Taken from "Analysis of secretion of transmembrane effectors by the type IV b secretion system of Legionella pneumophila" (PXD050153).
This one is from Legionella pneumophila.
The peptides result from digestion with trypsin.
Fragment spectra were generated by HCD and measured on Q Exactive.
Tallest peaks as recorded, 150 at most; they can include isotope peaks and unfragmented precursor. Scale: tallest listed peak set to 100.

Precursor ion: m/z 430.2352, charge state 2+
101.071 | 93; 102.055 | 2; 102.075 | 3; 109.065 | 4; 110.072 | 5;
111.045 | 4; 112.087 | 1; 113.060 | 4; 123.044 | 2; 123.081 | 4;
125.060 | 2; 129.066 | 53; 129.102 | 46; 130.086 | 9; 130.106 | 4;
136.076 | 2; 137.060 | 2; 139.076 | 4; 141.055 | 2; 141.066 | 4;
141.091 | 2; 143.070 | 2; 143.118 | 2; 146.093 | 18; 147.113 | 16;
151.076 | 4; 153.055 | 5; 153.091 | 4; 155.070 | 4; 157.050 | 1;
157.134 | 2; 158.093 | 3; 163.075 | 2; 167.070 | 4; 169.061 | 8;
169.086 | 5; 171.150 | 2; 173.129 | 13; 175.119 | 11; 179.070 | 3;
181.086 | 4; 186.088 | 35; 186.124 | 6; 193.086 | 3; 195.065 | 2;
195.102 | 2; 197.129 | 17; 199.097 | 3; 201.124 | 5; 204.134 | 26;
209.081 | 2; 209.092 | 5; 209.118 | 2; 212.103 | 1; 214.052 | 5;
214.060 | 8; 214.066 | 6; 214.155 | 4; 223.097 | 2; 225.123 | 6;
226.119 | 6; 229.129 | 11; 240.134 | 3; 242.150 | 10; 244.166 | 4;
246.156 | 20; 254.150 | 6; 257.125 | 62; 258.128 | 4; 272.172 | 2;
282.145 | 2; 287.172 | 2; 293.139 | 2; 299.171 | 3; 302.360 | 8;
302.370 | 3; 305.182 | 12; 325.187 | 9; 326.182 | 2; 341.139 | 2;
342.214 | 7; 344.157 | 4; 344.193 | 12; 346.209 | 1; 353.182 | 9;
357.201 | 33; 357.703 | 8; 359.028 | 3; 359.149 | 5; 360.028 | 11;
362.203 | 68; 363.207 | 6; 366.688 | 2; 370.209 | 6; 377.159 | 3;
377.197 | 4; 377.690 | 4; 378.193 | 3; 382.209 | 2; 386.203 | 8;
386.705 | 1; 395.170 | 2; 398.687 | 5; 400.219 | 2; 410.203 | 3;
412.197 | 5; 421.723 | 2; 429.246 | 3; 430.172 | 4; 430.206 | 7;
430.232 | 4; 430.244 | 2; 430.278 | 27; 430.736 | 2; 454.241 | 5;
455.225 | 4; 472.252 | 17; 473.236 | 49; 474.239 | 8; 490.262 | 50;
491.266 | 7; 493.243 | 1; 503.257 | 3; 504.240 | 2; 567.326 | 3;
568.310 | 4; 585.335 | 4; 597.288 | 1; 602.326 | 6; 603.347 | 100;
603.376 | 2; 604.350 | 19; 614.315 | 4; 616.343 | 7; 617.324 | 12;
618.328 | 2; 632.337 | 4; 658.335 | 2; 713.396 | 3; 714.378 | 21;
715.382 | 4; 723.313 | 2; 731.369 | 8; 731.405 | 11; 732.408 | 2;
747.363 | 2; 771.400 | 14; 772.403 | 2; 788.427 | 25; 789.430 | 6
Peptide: AGQIQGTGK (prob. 0.99)
Modified residues: none
Chemical formula: C35H62N12O13
Theoretical neutral mass: 858.4559 Da
Matched intensity: 67%
Order taken from the database: none
Fragment ions:
a2	101.071
a2 M+1	102.075
b2	129.066
y1-H2O	129.102
y1-NH3	130.086
y1-H2O M+1	130.106
y1	147.113
int GQ-CO	158.093
int GQ	186.088
y2-H2O	186.124
y2	204.134
int QI-CO	214.155
a3	229.129
int QI	242.150
b3	257.125
b3 M+1	258.128
y3-H2O	287.172
int GQI	299.171
y3	305.182
a4	342.214
int QGTG	344.157
y4-H2O	344.193
b4-NH3	353.182
y7-H2O²⁺	357.201
y7-H2O²⁺ M+1	357.703
y4	362.203
y4 M+1	363.207
b4	370.209
y8-NH3²⁺	386.203
y8-NH3²⁺ M+1	386.705
int IQGT	400.219
prec-NH3²⁺	421.723
prec²⁺	430.232
prec²⁺ M+1	430.736
y5-H2O	472.252
y5-NH3	473.236
y5-NH3 M+1	474.239
y5	490.262
y5 M+1	491.266
y6-H2O	585.335
y6	603.347
y6 M+1	604.350
y7-H2O	713.396
y7-NH3	714.378
y7-NH3 M+1	715.382
y7	731.405
y7 M+1	732.408
y8-NH3	771.400
y8-NH3 M+1	772.403
y8	788.427
y8 M+1	789.430